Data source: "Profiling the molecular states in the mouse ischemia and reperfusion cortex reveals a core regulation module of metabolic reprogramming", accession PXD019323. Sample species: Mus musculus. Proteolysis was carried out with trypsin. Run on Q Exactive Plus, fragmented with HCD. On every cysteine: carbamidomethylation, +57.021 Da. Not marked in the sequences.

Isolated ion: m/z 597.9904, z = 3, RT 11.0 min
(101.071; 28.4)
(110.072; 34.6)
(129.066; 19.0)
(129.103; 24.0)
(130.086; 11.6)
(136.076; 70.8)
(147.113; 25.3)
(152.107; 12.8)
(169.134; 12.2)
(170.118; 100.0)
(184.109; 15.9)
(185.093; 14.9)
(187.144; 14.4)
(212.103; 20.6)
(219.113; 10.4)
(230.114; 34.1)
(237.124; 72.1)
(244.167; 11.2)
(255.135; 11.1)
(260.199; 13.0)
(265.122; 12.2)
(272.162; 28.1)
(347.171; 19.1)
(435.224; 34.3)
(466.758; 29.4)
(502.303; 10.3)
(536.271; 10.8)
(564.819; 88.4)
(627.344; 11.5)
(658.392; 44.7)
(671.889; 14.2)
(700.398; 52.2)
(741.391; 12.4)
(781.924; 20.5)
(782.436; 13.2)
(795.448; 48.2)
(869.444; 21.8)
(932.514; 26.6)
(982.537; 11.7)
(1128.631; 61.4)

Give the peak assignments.
y1: 147.113
y2: 260.199
y4: 502.303
y6: 658.392
y7: 795.448
y8: 932.514
y8^2+: 466.758
y10: 1128.631
y10^2+: 564.819
y11^2+: 671.889
y12^2+: 700.398
y13^2+: 781.924
b2: 129.066
b3: 230.114
y1-H2O: 129.103
y1-NH3: 130.086
b3-H2O: 212.103
a2: 101.071
int(GK(+86.04)-CO): 244.167
int(GK(+86.04)): 272.162
int(YGK(+86.04)): 435.224
int(TYGK(+86.04)): 536.271
H immonium: 110.072
Y immonium: 136.076

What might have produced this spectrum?
GATYGK(+86.04)PVHHGVNQLK [strong]